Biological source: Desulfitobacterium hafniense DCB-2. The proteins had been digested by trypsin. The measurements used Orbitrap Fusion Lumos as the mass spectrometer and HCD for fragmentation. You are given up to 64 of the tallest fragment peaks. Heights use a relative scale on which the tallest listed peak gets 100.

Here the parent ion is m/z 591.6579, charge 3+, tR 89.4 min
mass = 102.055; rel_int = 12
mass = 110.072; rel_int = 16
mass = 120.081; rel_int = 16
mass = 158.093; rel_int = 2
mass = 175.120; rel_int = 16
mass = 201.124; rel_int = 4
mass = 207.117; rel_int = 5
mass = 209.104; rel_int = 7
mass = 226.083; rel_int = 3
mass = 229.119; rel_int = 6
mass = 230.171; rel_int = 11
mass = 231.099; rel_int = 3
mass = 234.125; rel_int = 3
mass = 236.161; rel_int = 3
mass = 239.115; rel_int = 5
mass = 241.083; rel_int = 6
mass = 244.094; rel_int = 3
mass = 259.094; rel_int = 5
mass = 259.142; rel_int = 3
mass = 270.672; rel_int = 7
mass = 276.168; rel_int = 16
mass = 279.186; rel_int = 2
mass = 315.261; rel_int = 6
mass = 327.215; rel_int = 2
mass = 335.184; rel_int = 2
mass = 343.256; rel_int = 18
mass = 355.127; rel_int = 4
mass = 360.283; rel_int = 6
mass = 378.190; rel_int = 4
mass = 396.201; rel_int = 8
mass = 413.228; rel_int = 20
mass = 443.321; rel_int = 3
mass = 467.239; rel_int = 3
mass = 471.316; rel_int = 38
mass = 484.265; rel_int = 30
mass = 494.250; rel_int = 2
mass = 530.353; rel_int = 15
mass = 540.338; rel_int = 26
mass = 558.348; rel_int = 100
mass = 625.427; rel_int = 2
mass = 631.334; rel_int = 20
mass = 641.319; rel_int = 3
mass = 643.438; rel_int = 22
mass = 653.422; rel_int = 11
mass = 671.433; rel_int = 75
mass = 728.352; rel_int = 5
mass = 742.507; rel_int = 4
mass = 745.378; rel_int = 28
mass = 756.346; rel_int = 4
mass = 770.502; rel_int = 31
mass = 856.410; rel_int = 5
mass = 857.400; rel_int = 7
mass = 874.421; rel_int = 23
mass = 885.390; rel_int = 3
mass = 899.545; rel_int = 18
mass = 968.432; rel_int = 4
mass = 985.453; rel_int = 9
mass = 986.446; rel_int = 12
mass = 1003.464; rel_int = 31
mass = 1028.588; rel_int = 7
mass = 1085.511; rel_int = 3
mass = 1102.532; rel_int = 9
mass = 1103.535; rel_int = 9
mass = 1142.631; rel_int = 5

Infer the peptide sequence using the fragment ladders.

Given a precursor m/z of 591.6579 and a charge of 3+, the neutral mass equals 1771.952 Da.

y ions in order from the C-terminus, measured from water plus a proton (19.018):
y1 175.120: +156.102 = R
y2 276.168: +101.048 = T
y3 413.228: +137.060 = H
y4 484.265: +71.037 = A
y5 631.334: +147.069 = F
y6 745.378: +114.044 = N
y7 874.421: +129.043 = E
y8 1003.464: +129.043 = E
y9 1102.532: +99.068 = V
Delta (MH+ - last y): 670.43 = an unread stretch

b series, N-terminal residue first, counted from a proton (1.007):
b1 343.256: +342.249 = L/I with the terminal +229.16
b2 471.316: +128.060 = Q
b3 558.348: +87.032 = S
b4 671.433: +113.085 = L/I
b5 770.502: +99.069 = V
b6 899.545: +129.043 = E
b7 1028.588: +129.043 = E
b8 1142.631: +114.043 = N

Assigned peptide [TMT6plex]-LQSLVEENFAHTR, theoretical mass 1771.942 Da. The steps do not tell L from I, so the letters chosen there are not shown by the ladders.

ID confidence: 0.99
Ions assigned: [(102.06, "immonium E"), (110.07, "immonium H"), (120.08, "immonium F"), (158.09, "y1-NH3"), (175.12, "y1"), (201.12, "int(SL)"), (207.12, "y3²⁺"), (209.10, "int(AH)"), (226.08, "int(EN-H2O)"), (229.12, "int(VE)"), (230.17, "intact tag"), (231.10, "int(EE-CO)"), (234.13, "y4-NH3²⁺"), (239.12, "int(HT)"), (241.08, "int(EE-H2O)"), (244.09, "int(EN)"), (259.09, "int(EE)"), (259.14, "y2-NH3"), (276.17, "y2"), (315.26, "a1"), (343.26, "b1"), (396.20, "y3-NH3"), (413.23, "y3"), (443.32, "a2"), (467.24, "y4-NH3"), (471.32, "b2"), (484.27, "y4"), (530.35, "a3"), (540.34, "b3-H2O"), (558.35, "b3"), (631.33, "y5"), (643.44, "a4"), (653.42, "b4-H2O"), (671.43, "b4"), (728.35, "y6-NH3"), (742.51, "a5"), (745.38, "y6"), (770.50, "b5"), (856.41, "y7-H2O"), (857.40, "y7-NH3"), (874.42, "y7"), (899.55, "b6"), (985.45, "y8-H2O"), (986.45, "y8-NH3"), (1003.46, "y8"), (1028.59, "b7"), (1085.51, "y9-NH3"), (1102.53, "y9"), (1103.54, "y9 isotope"), (1142.63, "b8")]